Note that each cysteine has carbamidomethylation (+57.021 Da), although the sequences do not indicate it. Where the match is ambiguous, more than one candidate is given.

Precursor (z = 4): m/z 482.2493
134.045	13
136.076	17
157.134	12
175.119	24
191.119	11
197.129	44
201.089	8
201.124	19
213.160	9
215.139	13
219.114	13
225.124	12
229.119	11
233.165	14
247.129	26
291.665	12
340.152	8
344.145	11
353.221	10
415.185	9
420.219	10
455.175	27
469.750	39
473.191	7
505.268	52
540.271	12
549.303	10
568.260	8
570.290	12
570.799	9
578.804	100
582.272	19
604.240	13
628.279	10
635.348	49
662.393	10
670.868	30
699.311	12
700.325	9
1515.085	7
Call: EIDDIALFAVQEHNRR
P(correct): 0.99
Also possible: none in contention
Modified residues: none; Monoisotopic mass: 1924.9755 Da; Share of listed intensity explained: 64%; Bonds covered: 9 of 15; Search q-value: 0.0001; Residues the ladder does not order: E1-D4, Q11-E12, H13-R15
Assigned peaks: y1 175.119, int FA-CO 191.119, int ID-CO 201.124, a2 215.139, int FA 219.114, b2-H2O 225.124, int ID 229.119, y4^2+ 291.665, b3-H2O 340.152, int IDD 344.145, int DDIA 415.185, y6^2+ 420.219, b4-H2O 455.175, y7^2+ 469.750, b4 473.191, y8^2+ 505.268, b5-H2O 568.260, y9-NH3^2+ 570.290, y9^2+ 578.804, y10^2+ 635.348, y11^2+ 670.868

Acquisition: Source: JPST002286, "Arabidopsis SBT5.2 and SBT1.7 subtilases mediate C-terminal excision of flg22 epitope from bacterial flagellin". Recorded for this sample: organism: Arabidopsis thaliana; strain: Columbia; material: submerged culture medium; genotype: wild type; medium: B5 liquid medium with 1% sucrose; extract: Lys-C/trypsin digest. Proteolysis: trypsin. The spectra come from Q Exactive, and fragmentation was by HCD.